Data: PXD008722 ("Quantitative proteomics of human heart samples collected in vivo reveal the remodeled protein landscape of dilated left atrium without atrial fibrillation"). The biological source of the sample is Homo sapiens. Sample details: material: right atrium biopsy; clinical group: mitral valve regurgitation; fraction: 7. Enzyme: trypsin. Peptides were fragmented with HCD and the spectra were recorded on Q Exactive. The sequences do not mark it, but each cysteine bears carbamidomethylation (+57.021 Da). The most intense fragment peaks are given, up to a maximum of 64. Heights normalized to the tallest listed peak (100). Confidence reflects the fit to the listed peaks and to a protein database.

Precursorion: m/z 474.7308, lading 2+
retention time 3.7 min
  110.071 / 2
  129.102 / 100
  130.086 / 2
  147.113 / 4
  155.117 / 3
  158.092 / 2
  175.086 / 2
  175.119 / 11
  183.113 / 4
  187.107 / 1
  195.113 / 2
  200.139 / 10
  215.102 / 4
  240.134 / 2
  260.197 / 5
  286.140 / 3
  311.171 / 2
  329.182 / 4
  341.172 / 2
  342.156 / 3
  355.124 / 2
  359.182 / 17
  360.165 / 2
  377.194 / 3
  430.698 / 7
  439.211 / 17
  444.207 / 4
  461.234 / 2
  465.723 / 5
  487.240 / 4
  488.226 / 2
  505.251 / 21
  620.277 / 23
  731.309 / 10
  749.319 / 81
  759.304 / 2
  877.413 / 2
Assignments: 158.092 y1-17 | 175.119 y1 | 183.113 b2-17 | 200.139 b2 | 311.171 b3-18 | 329.182 b3 | 359.182 y2-18 | 360.165 y2-17 | 377.194 y2 | 430.698 y6-17^2 | 439.211 y6^2 | 444.207 b4 | 465.723 precursor-18^2 | 487.240 y3-18 | 488.226 y3-17 | 505.251 y3 | 620.277 y4 | 731.309 y5-18 | 749.319 y5 | 877.413 y6
Leading candidate: AKEDQW[Oxidation]R (confidence 90%)
Mods: oxidation on W6 | Molecular formula: C40H61N13O14 | Backbone bonds with an ion: 6 of 6 | From protein: Myomesin-1 (MYOM1, P52179) | Taxon: Homo sapiens | Measured neutral mass: 947.447 Da | Order not shown by the fragments: none